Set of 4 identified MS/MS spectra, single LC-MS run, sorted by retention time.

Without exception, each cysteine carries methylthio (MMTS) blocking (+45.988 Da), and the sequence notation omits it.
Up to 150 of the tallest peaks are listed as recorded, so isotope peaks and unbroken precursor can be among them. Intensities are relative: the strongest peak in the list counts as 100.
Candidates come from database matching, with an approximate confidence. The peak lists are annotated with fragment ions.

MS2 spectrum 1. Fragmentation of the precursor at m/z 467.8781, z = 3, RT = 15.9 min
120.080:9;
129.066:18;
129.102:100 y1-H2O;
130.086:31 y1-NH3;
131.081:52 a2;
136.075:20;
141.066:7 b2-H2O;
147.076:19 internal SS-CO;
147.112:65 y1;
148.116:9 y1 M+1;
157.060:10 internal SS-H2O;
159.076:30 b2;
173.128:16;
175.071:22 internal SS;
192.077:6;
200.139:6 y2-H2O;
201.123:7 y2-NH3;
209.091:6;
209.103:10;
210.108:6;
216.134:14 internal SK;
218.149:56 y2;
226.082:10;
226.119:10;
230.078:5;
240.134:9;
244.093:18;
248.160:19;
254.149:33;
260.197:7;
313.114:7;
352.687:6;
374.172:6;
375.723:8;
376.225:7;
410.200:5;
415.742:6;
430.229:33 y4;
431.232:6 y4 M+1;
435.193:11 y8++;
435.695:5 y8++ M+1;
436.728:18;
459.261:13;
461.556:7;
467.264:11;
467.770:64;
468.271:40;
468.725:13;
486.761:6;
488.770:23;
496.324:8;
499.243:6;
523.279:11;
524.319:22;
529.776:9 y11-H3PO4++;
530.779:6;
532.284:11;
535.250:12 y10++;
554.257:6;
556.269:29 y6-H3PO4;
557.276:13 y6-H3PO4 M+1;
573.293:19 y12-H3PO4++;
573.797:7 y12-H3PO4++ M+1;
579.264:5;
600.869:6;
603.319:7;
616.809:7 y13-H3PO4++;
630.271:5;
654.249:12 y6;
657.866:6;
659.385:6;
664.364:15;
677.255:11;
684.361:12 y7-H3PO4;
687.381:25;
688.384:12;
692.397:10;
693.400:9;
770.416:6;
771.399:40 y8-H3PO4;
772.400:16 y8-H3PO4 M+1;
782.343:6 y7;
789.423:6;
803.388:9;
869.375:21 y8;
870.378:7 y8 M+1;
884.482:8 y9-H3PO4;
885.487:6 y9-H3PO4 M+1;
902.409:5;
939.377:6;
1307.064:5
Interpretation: ASSSSISKGS[Phospho]PDAK
Match probability: 0.98
Mods: phosphorylation on S10
Precursor error: -4.3 ppm
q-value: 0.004
Neutral mass: 1400.612 Da
Order not fixed by the main ion series: A1-S2, S5-I6, G9-S10, P11-D12

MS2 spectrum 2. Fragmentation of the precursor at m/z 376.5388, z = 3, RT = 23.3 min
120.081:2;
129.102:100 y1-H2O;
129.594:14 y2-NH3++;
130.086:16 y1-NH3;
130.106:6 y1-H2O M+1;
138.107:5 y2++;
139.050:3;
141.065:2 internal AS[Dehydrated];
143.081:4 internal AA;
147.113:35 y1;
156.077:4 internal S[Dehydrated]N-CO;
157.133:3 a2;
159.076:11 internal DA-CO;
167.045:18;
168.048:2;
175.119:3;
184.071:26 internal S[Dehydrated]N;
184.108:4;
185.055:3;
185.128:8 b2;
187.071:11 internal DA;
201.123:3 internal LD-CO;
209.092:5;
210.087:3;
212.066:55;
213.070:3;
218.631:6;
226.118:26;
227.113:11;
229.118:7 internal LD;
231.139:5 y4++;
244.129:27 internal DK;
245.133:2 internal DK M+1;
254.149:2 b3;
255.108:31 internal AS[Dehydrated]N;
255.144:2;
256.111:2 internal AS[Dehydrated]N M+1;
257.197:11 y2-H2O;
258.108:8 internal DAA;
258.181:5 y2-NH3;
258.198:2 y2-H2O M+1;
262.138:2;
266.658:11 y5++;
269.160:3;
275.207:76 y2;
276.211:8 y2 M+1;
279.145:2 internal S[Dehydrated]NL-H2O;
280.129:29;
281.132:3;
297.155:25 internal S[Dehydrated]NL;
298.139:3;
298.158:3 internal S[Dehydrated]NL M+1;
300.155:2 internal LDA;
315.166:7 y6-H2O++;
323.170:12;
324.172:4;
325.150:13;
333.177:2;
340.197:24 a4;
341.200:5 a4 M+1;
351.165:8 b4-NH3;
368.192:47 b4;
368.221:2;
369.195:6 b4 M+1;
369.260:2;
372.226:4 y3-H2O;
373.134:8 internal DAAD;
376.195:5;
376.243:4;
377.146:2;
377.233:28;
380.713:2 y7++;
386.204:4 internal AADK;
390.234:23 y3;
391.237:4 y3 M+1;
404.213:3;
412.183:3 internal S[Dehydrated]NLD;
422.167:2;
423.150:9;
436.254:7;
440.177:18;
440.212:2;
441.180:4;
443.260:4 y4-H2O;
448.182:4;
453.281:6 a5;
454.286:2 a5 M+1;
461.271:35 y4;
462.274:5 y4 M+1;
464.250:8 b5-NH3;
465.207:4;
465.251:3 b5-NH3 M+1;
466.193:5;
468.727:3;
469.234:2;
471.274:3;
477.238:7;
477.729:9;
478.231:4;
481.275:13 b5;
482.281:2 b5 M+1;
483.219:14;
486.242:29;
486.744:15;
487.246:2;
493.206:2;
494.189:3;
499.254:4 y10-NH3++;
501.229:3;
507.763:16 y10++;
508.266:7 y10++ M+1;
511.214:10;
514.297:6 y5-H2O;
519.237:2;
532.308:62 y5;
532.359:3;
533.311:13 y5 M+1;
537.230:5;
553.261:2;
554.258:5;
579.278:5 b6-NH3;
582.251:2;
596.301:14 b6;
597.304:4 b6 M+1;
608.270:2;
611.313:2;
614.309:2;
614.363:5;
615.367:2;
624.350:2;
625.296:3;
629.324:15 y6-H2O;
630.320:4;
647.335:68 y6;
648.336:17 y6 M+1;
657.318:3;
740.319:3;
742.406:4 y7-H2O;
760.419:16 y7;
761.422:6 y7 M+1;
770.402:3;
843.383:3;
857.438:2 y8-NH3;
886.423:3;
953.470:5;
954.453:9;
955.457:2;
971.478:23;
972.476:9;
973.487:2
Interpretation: IAS[Dehydrated]NLDAADKK
Match probability: 0.90
Mods: dehydration on S3
Precursor error: -3.2 ppm
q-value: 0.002
Neutral mass: 1126.595 Da
Order not fixed by the main ion series: none

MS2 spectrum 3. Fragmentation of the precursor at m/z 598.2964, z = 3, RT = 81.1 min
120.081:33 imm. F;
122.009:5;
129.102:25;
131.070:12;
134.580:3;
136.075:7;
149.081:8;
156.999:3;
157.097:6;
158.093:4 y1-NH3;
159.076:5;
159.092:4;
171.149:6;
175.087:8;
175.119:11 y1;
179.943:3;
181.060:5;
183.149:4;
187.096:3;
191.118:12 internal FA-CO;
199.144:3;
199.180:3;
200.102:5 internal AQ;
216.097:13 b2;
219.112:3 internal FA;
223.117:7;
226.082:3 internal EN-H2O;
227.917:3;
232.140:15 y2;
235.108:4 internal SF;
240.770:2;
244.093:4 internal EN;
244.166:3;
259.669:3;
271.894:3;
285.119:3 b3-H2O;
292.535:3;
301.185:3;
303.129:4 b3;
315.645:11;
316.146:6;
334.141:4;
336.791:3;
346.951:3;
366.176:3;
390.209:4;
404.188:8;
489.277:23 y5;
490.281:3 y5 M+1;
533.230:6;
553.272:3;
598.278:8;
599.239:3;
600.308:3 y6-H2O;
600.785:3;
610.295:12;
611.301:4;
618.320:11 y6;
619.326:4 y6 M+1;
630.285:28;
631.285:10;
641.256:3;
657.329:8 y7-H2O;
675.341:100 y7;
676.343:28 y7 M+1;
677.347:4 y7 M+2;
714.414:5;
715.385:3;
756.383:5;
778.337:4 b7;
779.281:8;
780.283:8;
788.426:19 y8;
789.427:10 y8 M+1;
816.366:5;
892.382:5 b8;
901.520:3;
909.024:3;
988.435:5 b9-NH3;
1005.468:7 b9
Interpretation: TNSFAQENLIGEGSLGR
Match probability: 0.99
Mods: none
Precursor error: -4.3 ppm
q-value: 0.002
Neutral mass: 1791.867 Da
Order not fixed by the main ion series: T1-N2, F4-E7, G13-L15

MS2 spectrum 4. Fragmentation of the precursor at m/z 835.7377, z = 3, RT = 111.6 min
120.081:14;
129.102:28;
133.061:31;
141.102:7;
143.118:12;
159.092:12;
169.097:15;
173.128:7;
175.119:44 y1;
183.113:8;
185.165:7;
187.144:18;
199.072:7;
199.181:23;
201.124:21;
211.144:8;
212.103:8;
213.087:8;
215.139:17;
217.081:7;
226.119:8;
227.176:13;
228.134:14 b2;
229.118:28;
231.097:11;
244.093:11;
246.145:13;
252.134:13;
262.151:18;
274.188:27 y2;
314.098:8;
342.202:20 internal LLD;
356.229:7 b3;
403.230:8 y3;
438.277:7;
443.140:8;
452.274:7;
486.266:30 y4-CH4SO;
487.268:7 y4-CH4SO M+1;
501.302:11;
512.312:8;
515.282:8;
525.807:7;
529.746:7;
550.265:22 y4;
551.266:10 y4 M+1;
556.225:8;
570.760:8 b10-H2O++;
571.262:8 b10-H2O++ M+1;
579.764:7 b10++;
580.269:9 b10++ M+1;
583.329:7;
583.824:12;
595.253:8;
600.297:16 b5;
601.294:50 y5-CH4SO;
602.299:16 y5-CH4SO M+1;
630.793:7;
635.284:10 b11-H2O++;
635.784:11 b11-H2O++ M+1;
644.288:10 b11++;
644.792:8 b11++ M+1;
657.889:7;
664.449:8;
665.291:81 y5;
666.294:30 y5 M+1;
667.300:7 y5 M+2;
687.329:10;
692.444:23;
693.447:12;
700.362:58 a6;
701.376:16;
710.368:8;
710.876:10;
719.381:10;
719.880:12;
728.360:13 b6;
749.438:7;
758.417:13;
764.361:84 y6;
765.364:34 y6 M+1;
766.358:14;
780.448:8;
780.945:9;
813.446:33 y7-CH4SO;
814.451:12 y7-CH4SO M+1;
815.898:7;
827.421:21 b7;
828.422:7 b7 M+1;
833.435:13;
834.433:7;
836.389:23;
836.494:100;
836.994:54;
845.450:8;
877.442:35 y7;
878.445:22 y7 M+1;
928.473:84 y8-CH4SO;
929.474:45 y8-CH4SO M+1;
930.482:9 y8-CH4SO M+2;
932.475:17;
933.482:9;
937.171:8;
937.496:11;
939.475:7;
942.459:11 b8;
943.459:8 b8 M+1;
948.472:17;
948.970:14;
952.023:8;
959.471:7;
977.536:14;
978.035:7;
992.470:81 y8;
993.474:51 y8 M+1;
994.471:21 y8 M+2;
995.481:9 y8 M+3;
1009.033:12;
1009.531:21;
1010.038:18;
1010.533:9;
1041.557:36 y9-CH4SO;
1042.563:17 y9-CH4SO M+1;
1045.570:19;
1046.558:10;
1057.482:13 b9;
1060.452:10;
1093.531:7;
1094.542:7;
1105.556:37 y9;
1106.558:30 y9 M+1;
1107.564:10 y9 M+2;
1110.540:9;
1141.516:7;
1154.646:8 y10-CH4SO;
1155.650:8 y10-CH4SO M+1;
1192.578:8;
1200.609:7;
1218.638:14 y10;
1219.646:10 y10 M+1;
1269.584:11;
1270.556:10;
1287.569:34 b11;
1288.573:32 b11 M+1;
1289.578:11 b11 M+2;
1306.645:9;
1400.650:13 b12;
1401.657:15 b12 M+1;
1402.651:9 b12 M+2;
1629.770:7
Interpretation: LNKEDQVDDTELLDLVDM[Oxidation]EVR
Match probability: 0.99
Mods: oxidation on M18
Precursor error: -1.6 ppm
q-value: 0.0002
Neutral mass: 2504.191 Da
Order not fixed by the main ion series: L1-N2, E4-D5

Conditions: Species of origin: Marchantia polymorpha. Proteolysis was carried out with trypsin. Peptides were fragmented with HCD and the spectra were recorded on Orbitrap Exploris 480.